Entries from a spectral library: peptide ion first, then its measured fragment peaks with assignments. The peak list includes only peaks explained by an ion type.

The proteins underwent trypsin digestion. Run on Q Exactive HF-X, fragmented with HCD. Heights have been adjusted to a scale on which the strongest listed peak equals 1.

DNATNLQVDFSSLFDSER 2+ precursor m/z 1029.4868
120.083		0.08 [immonium F]
173.131		0.31 [internal SL-CO]
175.121		0.16 [y1]
201.126		0.51 [internal SL]
216.100		0.11 [internal TN]
230.080		0.46 [b2]
287.138		0.09 [y2-NH3]
301.118		0.37 [b3]
329.185		0.08 [internal TNL]
384.156		0.19 [b4-H2O]
391.199		0.37 [y3]
402.167		0.16 [b4]
498.199		0.16 [b5-H2O]
499.183		0.17 [b5-NH3]
506.227		0.26 [y4]
516.210		0.12 [b5]
611.284		0.09 [b6-H2O]
612.271		0.29 [b6-NH3]
629.296		0.41 [b6]
653.297		0.29 [y5]
740.329		0.15 [b7-NH3]
757.356		0.09 [b7]
766.382		0.15 [y6]
839.401		0.12 [b8-NH3]
853.415		0.25 [y7]
856.424		0.08 [b8]
940.448		0.42 [y8]
1087.520		0.40 [y9]
1202.547		1.00 [y10]
1301.617		0.83 [y11]
1412.650		0.19 [y12-NH3]
1429.675		0.58 [y12]
1542.766		0.23 [y13]
1656.807		0.15 [y14]
Estimated probability: 0.99

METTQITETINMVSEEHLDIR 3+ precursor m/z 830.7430
101.072		0.10 [immonium Q]
104.054		0.25 [immonium M]
175.122		0.24 [y1]
185.095		0.16 [internal TT-H2O]
203.105		0.08 [internal TT]
230.117		0.22 [internal TQ]
231.099		0.09 [internal ET]
233.098		0.39 [a2]
242.152		0.12 [internal QI]
261.093		0.61 [b2]
288.206		1.00 [y2]
313.155		0.11 [internal TTQ-H2O]
329.186		0.08 [internal TIN]
331.164		0.14 [internal TTQ]
332.150		0.09 [internal ETT]
362.142		0.22 [b3]
403.236		0.14 [y3]
445.181		0.15 [b4-H2O]
516.323		0.10 [y4]
573.246		0.08 [b5-H2O]
591.249		0.14 [b5]
653.380		0.16 [y5]
671.831		0.11 [y11++]
728.379		0.08 [y12++]
778.904		0.12 [y13++]
782.427		0.11 [y6]
843.421		0.12 [y14++]
885.437		0.09 [y15-NH3++]
893.946		0.50 [y15++]
950.491		0.24 [y16++]
998.500		0.56 [y8]
1006.009		0.11 [y17-NH3++]
1014.518		0.12 [y17++]
1065.042		0.08 [y18++]
1097.571		0.26 [y9]
1115.566		0.11 [y19++]
1228.613		0.15 [y10]
1342.659		0.27 [y11]
Estimated probability: 0.99